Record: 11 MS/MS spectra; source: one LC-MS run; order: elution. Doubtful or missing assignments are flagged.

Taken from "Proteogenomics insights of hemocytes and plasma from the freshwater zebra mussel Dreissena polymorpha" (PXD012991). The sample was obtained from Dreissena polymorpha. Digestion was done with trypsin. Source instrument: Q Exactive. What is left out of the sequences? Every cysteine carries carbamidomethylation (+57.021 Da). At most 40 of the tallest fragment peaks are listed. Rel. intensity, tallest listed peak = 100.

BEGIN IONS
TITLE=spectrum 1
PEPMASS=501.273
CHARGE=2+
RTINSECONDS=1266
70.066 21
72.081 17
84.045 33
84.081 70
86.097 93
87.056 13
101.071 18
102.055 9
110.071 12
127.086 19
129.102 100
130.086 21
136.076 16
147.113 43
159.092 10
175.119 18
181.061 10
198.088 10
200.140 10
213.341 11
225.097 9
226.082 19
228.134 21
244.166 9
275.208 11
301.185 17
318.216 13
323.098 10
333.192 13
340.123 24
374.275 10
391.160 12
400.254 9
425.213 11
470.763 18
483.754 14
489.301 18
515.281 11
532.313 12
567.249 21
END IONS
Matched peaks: 129.102: y1-H2O, 86.097: Imm-L/I, 84.081: Imm-K-NH3, 147.113: y1, 84.045: Imm-Q-NH3, 340.123: b3-NH3, 567.249: b5-H2O, 130.086: y1-NH3, 226.082: b2-NH3, 101.071: a1, 301.185: y2-NH3, 72.081: Imm-V, 87.056: Imm-N, 318.216: y2, 532.313: y4, 515.281: y4-NH3, 400.254: y3-NH3, 225.097: b2-H2O
Peptide matches:
1) QNNIDVK(carb)K 35%
Neutral mass: 1000.531 Da

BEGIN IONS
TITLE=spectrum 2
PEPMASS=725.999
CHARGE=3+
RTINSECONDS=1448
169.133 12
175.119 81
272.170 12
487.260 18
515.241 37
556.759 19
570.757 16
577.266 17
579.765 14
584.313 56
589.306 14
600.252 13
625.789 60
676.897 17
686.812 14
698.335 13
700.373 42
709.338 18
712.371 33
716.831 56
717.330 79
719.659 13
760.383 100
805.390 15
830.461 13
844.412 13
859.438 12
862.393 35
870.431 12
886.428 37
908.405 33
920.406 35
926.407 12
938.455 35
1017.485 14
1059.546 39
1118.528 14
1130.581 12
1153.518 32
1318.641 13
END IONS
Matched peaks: 175.119: y1, 700.373: y6, 886.428: y8, 920.406: b8, 570.757: b10-H2O++, 805.390: b7, 579.765: b10++, 1118.528: y10, 1017.485: y9, 719.659: prec-H2O+++
Peptide matches:
1) LDAYRADDHTMGEGPQKDR picked at isotope +1 90%
Calculated monoisotopic mass: 2173.9811 Da
Cleavages seen: 7 of 18
Neutral mass: 2174.975 Da (M+1 peak)

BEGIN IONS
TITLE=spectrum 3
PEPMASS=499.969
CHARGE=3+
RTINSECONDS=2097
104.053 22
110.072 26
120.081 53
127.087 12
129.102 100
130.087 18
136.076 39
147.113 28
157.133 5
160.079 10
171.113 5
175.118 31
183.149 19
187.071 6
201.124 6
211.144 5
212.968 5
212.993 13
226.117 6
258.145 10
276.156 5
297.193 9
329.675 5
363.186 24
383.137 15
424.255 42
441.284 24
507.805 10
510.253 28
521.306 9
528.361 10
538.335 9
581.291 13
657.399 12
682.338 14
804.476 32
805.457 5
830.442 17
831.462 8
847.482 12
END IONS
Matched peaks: no assignments
Peptide matches: unknown
Neutral mass: 1496.885 Da

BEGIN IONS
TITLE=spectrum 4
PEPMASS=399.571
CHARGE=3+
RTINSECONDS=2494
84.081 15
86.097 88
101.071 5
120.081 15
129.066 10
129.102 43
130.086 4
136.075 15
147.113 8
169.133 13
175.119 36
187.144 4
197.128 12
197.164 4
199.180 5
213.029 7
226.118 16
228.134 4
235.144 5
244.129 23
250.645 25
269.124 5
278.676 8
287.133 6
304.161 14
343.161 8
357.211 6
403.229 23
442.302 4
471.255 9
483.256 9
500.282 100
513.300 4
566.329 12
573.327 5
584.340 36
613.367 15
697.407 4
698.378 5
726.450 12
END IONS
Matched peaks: 86.097: Imm-L/I, 584.340: b5, 175.119: y1, 613.367: y5, 726.450: y6, 566.329: b5-H2O, 471.255: b4
Peptide matches:
1) LDK(carb)ALEPIVR 15%
2) (carb)-LDKALEPIVR 15%
3) KSPGLTPSPGKK 10%
Neutral mass: 1195.691 Da

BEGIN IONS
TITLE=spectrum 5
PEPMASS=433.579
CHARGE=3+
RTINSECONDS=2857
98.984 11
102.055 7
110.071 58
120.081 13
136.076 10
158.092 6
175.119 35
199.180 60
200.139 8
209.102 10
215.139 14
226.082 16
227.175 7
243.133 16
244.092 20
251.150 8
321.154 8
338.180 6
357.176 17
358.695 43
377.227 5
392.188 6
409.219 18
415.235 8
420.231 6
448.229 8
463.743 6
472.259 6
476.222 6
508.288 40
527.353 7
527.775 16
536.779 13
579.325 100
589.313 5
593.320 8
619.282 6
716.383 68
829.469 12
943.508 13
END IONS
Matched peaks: no assignments
Peptide matches: no reliable match
Neutral mass: 1297.715 Da

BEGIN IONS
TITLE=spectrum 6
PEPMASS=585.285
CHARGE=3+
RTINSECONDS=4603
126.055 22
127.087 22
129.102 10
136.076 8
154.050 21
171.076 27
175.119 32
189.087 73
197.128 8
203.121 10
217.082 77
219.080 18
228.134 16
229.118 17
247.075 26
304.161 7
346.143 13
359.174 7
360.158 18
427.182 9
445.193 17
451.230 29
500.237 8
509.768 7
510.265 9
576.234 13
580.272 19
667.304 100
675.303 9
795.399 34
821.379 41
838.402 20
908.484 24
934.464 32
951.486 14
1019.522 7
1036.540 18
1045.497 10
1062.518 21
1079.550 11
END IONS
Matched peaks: 667.304: y5, 217.082: b2, 189.087: a2, 821.379: y6-NH3, 175.119: y1, 934.464: y7-NH3, 451.230: y3, 247.075: DM internal, 1062.518: y8-NH3, 838.402: y6, 580.272: y4, 219.080: DM-CO internal, 360.158: IDM internal, 445.193: b4, 229.118: ID internal, 228.134: VQ internal, 951.486: y7, 576.234: b5, 346.143: DMV internal, 1079.550: y8, 675.303: b6, 427.182: b4-H2O, 304.161: y2, 359.174: MVQ internal
Peptide matches:
1) SEIDMVQIK(carb)SEFER 90%
Calculated monoisotopic mass: 1752.8353 Da
Cleavages seen: 11 of 13
Neutral mass: 1752.833 Da

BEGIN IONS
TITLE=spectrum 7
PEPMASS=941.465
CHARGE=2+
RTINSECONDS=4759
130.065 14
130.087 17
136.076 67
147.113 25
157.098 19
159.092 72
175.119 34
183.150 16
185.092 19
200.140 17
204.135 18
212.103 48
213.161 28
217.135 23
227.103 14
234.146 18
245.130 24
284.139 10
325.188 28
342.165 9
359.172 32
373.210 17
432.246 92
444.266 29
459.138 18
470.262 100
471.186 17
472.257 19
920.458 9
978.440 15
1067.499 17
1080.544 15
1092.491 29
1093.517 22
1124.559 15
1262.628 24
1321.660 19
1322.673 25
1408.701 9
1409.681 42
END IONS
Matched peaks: 432.246: y4, 1409.681: y13, 359.172: b3, 1092.491: y10, 325.188: PNI internal, 147.113: y1, 245.130: b2, 217.135: a2, 472.257: b4, 234.146: y2, 130.087: y1-NH3, 920.458: y8
Peptide matches:
1) FPNIFGIGDCTNIPTSK picked at isotope +1 99%
Calculated monoisotopic mass: 1879.9138 Da
Cleavages seen: 8 of 16
Neutral mass: 1880.915 Da (M+1 peak)

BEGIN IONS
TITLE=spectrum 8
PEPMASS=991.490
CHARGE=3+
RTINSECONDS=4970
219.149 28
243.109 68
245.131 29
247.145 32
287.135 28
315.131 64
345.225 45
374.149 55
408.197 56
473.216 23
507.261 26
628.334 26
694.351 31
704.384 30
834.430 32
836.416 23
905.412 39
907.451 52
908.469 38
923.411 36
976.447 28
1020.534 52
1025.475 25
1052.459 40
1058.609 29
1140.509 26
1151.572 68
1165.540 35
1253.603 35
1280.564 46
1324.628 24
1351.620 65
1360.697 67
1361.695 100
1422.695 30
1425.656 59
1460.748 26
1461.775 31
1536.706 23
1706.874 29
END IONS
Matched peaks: 243.109: b2, 374.149: b3, 907.451: y8, 1020.534: y9, 836.416: y7, 473.216: b4
Peptide matches:
1) NQMVSTLQFQSNDQQSILADAEQFVK picked at isotope +3 55%
Neutral mass: 2971.448 Da (M+3 peak)

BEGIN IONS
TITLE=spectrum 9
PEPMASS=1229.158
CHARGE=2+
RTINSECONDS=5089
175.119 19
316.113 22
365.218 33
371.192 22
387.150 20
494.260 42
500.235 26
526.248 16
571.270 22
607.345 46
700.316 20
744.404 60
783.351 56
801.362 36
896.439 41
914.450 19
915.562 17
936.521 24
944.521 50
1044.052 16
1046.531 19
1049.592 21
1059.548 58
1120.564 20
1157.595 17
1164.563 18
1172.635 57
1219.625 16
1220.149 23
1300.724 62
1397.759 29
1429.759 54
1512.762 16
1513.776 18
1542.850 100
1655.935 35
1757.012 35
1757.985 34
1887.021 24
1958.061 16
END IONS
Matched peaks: 1542.850: y13, 1300.724: y11, 744.404: y6, 1059.548: y9, 1172.635: y10, 783.351: b8-H2O, 1429.759: y12, 944.521: y8, 607.345: y5, 494.260: y4, 896.439: b9-H2O, 801.362: b8, 1655.935: y14, 365.218: y3, 1397.759: b13, 500.235: b5, 316.113: DEA internal, 371.192: b4, 571.270: b6, 700.316: b7, 914.450: b9
Peptide matches:
1) AALDEAETILEKIDSLHLEFAK picked at isotope +1 99%
Calculated monoisotopic mass: 2455.2846 Da
Cleavages seen: 15 of 21
Neutral mass: 2456.301 Da (M+1 peak)

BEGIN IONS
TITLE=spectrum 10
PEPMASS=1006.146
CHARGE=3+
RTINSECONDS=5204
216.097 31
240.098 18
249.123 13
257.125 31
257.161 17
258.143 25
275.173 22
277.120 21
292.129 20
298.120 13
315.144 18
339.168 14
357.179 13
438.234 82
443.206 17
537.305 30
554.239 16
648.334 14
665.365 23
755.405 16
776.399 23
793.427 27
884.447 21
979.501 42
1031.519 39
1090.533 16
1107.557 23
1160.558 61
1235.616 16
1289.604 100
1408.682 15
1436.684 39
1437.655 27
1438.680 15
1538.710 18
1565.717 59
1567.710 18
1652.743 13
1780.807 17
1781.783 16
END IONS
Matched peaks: no assignments
Peptide matches: unknown
Neutral mass: 3015.416 Da

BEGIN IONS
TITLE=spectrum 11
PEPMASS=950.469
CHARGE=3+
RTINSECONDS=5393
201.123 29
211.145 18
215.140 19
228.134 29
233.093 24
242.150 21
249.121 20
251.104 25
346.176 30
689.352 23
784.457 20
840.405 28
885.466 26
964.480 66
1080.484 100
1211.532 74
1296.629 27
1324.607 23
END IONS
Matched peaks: 1080.484: y9, 1211.532: y10, 346.176: b3-H2O, 201.123: SL internal, 228.134: VQ internal, 1296.629: b11, 251.104: b2, 233.093: b2-H2O, 689.352: y6, 1324.607: y11, 242.150: QL internal
Peptide matches:
1) YSLFENVSDKIVQLMEFDEENAVK picked at isotope +2 90%
Calculated monoisotopic mass: 2846.3684 Da
Cleavages seen: 6 of 23
Neutral mass: 2848.385 Da (M+2 peak)